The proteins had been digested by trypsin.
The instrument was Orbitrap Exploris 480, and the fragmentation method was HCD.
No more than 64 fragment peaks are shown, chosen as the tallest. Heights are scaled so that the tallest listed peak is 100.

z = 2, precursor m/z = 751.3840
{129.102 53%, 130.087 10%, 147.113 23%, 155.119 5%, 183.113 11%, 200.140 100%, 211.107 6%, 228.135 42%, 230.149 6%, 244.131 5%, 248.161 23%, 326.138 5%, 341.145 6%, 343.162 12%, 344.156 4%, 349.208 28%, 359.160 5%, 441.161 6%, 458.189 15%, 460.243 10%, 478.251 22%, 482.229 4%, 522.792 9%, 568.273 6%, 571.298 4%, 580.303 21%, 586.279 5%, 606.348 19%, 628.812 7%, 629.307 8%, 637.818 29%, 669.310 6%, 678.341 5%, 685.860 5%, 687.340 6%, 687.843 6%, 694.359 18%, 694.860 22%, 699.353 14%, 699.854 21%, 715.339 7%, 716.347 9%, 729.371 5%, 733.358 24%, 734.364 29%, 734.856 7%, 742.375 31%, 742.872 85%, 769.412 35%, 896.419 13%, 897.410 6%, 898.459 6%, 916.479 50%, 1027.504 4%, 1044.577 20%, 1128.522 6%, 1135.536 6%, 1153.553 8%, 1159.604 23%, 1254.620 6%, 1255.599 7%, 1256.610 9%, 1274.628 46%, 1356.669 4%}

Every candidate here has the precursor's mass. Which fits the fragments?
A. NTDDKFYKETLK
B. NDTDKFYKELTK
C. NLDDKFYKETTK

C, which is NLDDKFYKETTK.

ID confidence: near certain, 99%
Annotation: 129.102 y1-H2O | 130.087 y1-NH3 | 147.113 y1 | 200.140 a2 | 211.107 b2-NH3 | 228.135 b2 | 230.149 y2-H2O | 244.131 internal DK | 248.161 y2 | 326.138 b3-NH3 | 343.162 b3 | 349.208 y3 | 359.160 internal DDK | 441.161 b4-NH3 | 458.189 b4 | 460.243 y4-H2O | 478.251 y4 | 522.792 y8^2+ | 568.273 b5-H2O | 571.298 y9-H2O^2+ | 580.303 y9^2+ | 586.279 b5 | 606.348 y5 | 628.812 y10-H2O^2+ | 629.307 y10-NH3^2+ | 637.818 y10^2+ | 694.359 y11^2+ | 694.860 y11^2+ M+1 | 715.339 b6-H2O | 733.358 b6 | 742.375 p-H2O^2+ | 742.872 p-NH3^2+ | 769.412 y6 | 896.419 b7 | 898.459 y7-H2O | 916.479 y7 | 1044.577 y8 | 1135.536 b9-H2O | 1153.553 b9 | 1159.604 y9 | 1256.610 y10-H2O | 1274.628 y10